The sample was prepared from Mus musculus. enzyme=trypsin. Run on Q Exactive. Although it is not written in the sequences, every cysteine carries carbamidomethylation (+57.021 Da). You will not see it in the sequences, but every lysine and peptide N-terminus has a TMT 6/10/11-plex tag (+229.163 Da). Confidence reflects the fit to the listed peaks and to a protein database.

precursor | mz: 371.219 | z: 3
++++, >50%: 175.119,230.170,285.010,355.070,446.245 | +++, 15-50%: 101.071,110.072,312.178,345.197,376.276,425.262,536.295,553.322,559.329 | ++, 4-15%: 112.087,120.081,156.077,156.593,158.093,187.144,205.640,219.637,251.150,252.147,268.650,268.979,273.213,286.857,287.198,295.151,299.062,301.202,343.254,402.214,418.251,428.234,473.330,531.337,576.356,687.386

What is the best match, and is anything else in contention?
N[Deamidated]TLQLHR
Probability: 0.99

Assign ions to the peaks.
- 446.245: b_2
- 175.119: y_1
- 230.170: whole tag
- 345.197: b_1
- 110.072: immonium H
- 425.262: y_3
- 312.178: y_2
- 536.295: y_4-NH3
- 559.329: b_3
- 553.322: y_4
- 101.071: immonium Q
- 428.234: b_2-H2O
- 531.337: a_3
- 687.386: b_4
- 251.150: int(LH)
- 156.593: y_2++
- 295.151: y_2-NH3
- 158.093: y_1-NH3
- 268.650: y_4-NH3++
- 418.251: a_2
- 112.087: immonium R-NH3